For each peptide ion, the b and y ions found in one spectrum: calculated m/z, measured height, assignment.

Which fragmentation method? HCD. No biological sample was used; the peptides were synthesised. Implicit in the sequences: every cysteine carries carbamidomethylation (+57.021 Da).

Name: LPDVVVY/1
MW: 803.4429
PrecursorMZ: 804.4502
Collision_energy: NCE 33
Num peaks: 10
182.0812 2 y1+
211.1441 9 b2+
281.1496 5 y2+
326.1711 69 b3+
380.2180 4 y3+
425.2395 100 b4+
479.2864 10 y4+
524.3079 57 b5+
623.3763 14 b6+
691.3661 4 y6+

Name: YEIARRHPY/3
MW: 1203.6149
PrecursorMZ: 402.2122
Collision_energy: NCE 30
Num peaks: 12
182.0812 3 y1+
279.1339 17 y2+
293.1132 3 b2+
395.2219 1 b6++
400.2197 7 y6++
416.1928 1 y3+
456.7617 57 y7++
463.7514 2 b7++
512.2778 17 b8++
521.2831 100 y8++
728.3951 2 y5+
789.4366 2 b6+

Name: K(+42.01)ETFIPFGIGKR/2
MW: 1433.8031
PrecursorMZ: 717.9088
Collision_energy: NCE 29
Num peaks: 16
175.1190 4 y1+
300.1554 17 b2+
360.2354 5 y3+
387.7347 2 y7++
401.2031 13 b3+
530.3409 3 y5+
548.2715 11 b4+
568.3348 4 y10++
632.8561 1 y11++
661.3555 7 b5+
677.4093 2 y6+
774.4621 100 y7+
887.5461 15 y8+
1034.6145 14 y9+
1135.6622 30 y10+
1264.7048 6 y11+

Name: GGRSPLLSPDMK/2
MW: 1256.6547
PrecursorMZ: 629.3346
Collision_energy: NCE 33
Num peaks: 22
147.1128 28 y1+
271.1513 8 b3+
278.1533 66 y2+
358.1833 6 b4+
384.7218 5 b8++
393.1802 5 y3+
433.2481 1 b9++
450.7466 1 y8++
490.2330 33 y4+
490.7616 4 b10++
556.2819 3 b11++
568.3202 12 b6+
572.3132 2 y10++
577.2650 20 y5+
681.4042 34 b7+
690.3491 4 y6+
768.4363 44 b8+
803.4332 1 y7+
900.4859 7 y8+
980.5160 100 b10+
987.5179 4 y9+
1111.5564 15 b11+

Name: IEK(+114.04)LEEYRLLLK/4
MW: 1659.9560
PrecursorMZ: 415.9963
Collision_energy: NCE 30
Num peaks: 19
147.1128 68 y1+
243.1339 53 b2+
260.1969 32 y2+
321.7367 3 y5++
373.2809 5 y3+
403.2683 65 y6++
467.7896 52 y7++
473.6170 7 y10+++
485.2718 18 b3+
486.3650 5 y4+
532.3110 100 y8++
588.3064 4 b8++
588.8530 98 y9++
642.4661 4 y5+
709.9219 4 y10++
805.5294 7 y6+
934.5720 14 y7+
1063.6146 12 y8+
1176.6987 7 y9+

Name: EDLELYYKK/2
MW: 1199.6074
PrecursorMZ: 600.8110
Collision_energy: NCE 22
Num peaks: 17
147.1128 29 y1+
245.0768 47 b2+
275.2078 15 y2+
358.1609 20 b3+
422.2342 5 y6++
438.2711 29 y3+
478.7762 100 y7++
487.2035 21 b4+
536.2897 33 y8++
600.2875 60 b5+
714.4185 66 y5+
763.3509 13 b6+
843.4611 61 y6+
926.4142 9 b7+
956.5452 46 y7+
1054.5092 4 b8+
1071.5721 5 y8+

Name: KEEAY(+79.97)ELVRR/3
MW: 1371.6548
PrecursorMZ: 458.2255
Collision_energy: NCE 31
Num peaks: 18
166.1137 3 y2++
175.1190 20 y1+
215.6479 4 y3++
258.1448 3 b2+
272.1899 6 y4++
331.2201 5 y2+
336.7112 4 y5++
430.2885 4 y3+
458.2245 100 b4+
493.7446 32 y7++
543.3726 2 y4+
558.2659 46 y8++
599.7788 2 b9++
622.7872 93 y9++
672.4152 1 y5+
830.2968 1 b6+
915.4448 3 y6+
986.4819 2 y7+

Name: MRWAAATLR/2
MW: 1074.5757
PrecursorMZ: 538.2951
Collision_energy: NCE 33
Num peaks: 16
175.1190 100 y1+
273.1363 8 b4++
288.1489 30 b2+
288.2030 6 y2+
389.2507 6 y3+
394.6972 4 b7++
460.2878 13 y4+
472.7749 10 y8++
474.2282 3 b3+
531.3250 27 y5+
545.2653 6 b4+
602.3621 34 y6+
616.3024 7 b5+
687.3395 23 b6+
788.4413 96 y7+
901.4713 28 b8+

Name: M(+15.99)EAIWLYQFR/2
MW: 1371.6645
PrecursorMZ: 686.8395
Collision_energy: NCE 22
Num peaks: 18
175.1190 5 y1+
277.0853 41 b2+
322.1874 10 y2+
348.1224 70 b3+
450.2459 17 y3+
456.7400 1 y6++
461.2065 55 b4+
613.3093 42 y4+
647.2858 18 b5+
726.3933 41 y5+
760.3698 14 b6+
912.4727 100 y6+
923.4332 5 b7+
1025.5568 35 y7+
1051.4917 2 b8+
1096.5939 23 y8+
1198.5602 1 b9+
1225.6365 2 y9+

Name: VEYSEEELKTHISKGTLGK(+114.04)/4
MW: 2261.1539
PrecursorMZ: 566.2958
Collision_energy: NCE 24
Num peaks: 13
229.1183 23 b2+
459.2744 1 y8++
595.3231 3 y15+++
624.3338 12 y16+++
642.3751 2 y11++
678.6882 100 y17+++
698.9172 1 y12++
721.7025 28 y18+++
763.4385 1 y13++
804.4574 3 y7+
827.9598 3 y14++
892.4811 4 y15++
935.9971 5 y16++